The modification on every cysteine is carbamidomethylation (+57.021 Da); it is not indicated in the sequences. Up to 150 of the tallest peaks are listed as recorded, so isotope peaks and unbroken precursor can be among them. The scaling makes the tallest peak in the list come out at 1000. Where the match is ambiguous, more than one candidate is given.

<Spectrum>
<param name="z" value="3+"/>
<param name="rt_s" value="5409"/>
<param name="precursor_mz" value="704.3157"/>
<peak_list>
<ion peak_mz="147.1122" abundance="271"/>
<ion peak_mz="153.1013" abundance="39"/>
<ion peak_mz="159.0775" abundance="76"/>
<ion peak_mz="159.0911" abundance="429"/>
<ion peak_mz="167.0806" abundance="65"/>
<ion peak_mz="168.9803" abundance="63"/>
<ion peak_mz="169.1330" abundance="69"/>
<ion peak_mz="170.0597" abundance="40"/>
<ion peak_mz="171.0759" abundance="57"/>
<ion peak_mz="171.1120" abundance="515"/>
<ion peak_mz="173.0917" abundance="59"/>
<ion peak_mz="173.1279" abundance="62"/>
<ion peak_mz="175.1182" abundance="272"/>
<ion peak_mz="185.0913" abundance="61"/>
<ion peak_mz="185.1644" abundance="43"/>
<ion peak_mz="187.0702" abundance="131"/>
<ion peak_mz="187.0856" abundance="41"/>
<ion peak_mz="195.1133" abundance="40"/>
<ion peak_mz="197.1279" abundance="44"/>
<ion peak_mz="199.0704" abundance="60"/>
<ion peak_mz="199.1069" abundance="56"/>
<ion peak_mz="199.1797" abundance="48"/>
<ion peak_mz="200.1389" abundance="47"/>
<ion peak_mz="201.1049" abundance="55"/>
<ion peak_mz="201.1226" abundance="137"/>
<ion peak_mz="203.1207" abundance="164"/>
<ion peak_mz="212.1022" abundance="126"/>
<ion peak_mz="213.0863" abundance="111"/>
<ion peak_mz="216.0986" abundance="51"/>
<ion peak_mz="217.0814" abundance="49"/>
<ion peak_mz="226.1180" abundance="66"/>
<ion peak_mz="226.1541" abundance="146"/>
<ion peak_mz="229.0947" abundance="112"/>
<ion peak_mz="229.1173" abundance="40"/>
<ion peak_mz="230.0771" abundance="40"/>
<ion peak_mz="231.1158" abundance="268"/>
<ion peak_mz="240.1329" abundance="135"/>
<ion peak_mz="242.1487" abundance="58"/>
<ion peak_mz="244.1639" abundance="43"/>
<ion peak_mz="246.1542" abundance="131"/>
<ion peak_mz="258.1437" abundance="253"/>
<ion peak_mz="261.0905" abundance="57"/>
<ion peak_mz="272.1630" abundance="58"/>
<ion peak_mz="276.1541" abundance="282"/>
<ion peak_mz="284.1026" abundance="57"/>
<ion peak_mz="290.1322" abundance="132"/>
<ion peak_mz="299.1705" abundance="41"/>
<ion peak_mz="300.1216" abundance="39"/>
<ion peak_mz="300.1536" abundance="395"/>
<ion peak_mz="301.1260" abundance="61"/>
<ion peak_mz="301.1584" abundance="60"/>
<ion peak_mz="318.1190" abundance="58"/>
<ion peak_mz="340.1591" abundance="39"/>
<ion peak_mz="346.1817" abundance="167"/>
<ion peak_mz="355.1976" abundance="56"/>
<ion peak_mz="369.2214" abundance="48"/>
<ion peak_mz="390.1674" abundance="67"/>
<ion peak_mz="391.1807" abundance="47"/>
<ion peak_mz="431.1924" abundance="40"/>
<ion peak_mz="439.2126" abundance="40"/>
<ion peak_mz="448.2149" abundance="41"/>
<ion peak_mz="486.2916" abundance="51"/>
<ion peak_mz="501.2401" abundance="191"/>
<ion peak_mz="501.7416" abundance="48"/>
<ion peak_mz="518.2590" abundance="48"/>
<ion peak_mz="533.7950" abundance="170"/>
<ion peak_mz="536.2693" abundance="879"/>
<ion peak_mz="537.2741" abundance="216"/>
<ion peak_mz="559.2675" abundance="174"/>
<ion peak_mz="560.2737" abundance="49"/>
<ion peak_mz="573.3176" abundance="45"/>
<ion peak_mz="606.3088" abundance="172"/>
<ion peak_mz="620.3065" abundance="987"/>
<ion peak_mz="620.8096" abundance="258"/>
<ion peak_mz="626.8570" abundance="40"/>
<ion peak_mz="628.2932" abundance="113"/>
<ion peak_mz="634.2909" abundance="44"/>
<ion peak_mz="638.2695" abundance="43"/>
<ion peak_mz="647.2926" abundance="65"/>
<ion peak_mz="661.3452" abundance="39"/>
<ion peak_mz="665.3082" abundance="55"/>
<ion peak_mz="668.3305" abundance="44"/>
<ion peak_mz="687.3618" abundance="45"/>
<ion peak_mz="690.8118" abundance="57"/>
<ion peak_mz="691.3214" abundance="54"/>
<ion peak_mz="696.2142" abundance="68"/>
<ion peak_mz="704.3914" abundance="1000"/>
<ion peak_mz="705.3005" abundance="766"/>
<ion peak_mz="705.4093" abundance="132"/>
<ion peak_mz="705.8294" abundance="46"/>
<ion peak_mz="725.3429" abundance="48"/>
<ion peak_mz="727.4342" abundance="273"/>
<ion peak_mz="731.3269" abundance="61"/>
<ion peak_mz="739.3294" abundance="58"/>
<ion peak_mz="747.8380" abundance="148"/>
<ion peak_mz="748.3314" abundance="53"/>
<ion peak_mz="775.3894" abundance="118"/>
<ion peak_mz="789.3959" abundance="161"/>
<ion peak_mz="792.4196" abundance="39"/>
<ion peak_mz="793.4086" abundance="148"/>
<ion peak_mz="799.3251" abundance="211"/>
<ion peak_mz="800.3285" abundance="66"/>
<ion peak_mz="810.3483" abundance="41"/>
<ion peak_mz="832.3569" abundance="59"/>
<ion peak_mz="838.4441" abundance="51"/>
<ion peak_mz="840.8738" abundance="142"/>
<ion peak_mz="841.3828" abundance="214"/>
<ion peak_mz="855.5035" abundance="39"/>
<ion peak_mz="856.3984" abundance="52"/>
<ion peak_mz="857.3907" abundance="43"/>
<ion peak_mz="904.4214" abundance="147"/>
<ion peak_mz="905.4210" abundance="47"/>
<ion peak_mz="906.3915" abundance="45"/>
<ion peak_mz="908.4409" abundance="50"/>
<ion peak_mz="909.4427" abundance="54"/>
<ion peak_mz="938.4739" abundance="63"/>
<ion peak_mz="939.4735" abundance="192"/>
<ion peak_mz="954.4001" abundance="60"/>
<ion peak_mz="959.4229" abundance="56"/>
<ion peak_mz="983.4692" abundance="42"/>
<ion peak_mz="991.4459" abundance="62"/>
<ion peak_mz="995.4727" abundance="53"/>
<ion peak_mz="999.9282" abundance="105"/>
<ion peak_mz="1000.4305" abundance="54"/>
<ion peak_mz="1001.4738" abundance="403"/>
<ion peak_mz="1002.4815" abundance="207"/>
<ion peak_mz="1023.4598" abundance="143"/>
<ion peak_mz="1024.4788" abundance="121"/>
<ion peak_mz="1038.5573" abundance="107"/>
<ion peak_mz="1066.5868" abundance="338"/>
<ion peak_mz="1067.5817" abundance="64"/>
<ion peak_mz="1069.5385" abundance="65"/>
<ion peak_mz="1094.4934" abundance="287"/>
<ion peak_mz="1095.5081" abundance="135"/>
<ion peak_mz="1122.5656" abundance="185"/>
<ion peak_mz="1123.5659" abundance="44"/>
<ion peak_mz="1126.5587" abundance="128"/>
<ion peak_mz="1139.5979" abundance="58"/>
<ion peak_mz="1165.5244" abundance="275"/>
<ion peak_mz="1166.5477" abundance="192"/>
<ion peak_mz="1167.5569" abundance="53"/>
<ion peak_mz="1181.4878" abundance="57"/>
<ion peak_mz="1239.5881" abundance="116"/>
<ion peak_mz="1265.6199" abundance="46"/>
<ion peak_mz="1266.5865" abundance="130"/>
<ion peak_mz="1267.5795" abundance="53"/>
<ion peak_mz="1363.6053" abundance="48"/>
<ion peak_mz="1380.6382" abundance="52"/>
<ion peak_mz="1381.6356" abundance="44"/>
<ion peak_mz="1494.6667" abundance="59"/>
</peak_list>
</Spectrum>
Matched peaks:
147.1122,y_1 +K
276.1541,y_2 +E
439.2126,y_3 +Y
536.2693,y_4 +P
665.3082,y_5 +Q[+0.9840]
793.4086,y_6 +K
908.4409,y_7 +D
1023.4598,y_8 +D
1094.4934,y_9 +A
1165.5244,y_10 +A
1266.5865,y_11 +T
1380.6382,y_12 +N
690.8118,y_12²⁺
1494.6667,y_13 +N
747.8380,y_13²⁺
840.8738,y_14²⁺ +W
906.3915,y_15²⁺ +M
171.1120,b_2 +LG
300.1536,b_3 +E
431.1924,b_4 +M
258.1437,y_2-H2O
518.2590,y_4-H2O
647.2926,y_5-H2O
775.3894,y_6-H2O
1363.6053,y_12-NH3
739.3294,y_13-NH3²⁺
832.3569,y_14-NH3²⁺
153.1013,b_2-H2O
272.1630,a_3
355.1976,int KQ[+0.9840]P
390.1674,int Q[+0.9840]PY
159.0911,Imm-W
301.1584,b_3 isotope
537.2741,y_4 isotope
841.3828,y_14²⁺ isotope
909.4427,y_7 isotope
1267.5795,y_11 isotope
1381.6356,y_12 isotope
Sequences that fit:
- LGEMWNNTAADDKQ[+0.9840]PYEK - 0.99
Modified residues: deamidation on Q14 | Molecular formula: C91H135N23O33S | Calculated monoisotopic mass: 2109.9313 Da | Explained intensity: 32% | Cleavages seen: 16 of 17 | Precursor neutral mass: 2109.925 Da | Residues the ladder does not order: L1-G2

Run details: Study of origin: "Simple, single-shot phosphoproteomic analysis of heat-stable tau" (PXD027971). Species listed for the study: Macaca mulatta and Rattus norvegicus. Recorded for this sample: material: dorsolateral prefrontal cortex; time: 15.5 years of age; age group: young; extract: heat-stable fraction, total lysate (unenriched). The peptides result from digestion with trypsin. Source instrument: Q Exactive.